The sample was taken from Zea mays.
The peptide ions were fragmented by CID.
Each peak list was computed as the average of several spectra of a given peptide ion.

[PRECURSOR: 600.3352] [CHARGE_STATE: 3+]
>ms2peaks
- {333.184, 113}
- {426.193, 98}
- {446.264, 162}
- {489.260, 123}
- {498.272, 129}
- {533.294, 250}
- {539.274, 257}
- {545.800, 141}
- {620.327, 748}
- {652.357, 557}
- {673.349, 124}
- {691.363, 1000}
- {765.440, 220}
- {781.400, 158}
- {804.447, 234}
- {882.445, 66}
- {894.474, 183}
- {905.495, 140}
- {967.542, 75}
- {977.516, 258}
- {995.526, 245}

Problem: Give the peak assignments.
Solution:
- y(3), 333.18
- y(4), 446.26
- y(5), 533.29
- y(6), 620.33
- y(7), 691.36
- y(8), 804.45
- y(9), 905.50
- b(6), 539.27
- b(7), 652.36
- b(8), 765.44
- b(9), 894.47
- b(10), 995.53
- y(7)-H2O, 673.35
- b(10)-H2O, 977.52
- a(10), 967.54
- internal-PGGDV, 426.19

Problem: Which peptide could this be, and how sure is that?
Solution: LPGGDVILETLASSIASR
Reliability: almost certain, 99%

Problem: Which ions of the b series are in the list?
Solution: b6, b7, b8, b9 and b10.

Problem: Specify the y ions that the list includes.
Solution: y3, y4, y5, y6, y7, y8 and y9.